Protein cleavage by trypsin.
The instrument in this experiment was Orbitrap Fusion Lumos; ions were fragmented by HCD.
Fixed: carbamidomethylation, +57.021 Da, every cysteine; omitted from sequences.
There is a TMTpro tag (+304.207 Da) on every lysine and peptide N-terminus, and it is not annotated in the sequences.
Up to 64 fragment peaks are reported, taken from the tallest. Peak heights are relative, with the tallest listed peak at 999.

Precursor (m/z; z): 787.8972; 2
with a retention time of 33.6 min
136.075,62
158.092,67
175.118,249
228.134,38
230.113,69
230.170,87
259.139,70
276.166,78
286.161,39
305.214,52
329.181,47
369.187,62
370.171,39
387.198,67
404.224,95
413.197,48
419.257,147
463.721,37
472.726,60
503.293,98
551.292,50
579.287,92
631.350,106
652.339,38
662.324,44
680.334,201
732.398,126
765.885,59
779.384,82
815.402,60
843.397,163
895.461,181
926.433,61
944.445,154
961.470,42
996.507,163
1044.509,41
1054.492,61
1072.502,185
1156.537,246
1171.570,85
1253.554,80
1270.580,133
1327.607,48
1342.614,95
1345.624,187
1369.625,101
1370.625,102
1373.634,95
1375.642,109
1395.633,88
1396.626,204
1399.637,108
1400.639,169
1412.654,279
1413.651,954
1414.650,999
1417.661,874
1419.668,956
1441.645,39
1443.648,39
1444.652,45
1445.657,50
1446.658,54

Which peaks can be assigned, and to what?
175.12 = y1, 276.17 = y2, 404.22 = y3, 503.29 = y4, 631.35 = y5, 732.40 = y6, 895.46 = y7, 996.51 = y8, 1156.54 = y9, 419.26 = b1, 579.29 = b2, 680.33 = b3, 843.40 = b4, 944.45 = b5, 1072.50 = b6, 1171.57 = b7, 158.09 = y1-NH3, 259.14 = y2-NH3, 387.20 = y3-NH3, 662.32 = b3-H2O, 926.43 = b5-H2O, 1054.49 = b6-H2O, 551.29 = a2, 652.34 = a3, 815.40 = a4, 1044.51 = a6, 779.38 = precursor-NH3++, 329.18 = internal TQV, 136.08 = imm. Y, 305.21 = intact tag

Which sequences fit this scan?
{"NCTYTQVQTR": "very strong"}

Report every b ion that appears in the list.
b1, b2, b3, b4, b5, b6 and b7.

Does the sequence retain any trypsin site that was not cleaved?
No missed sites.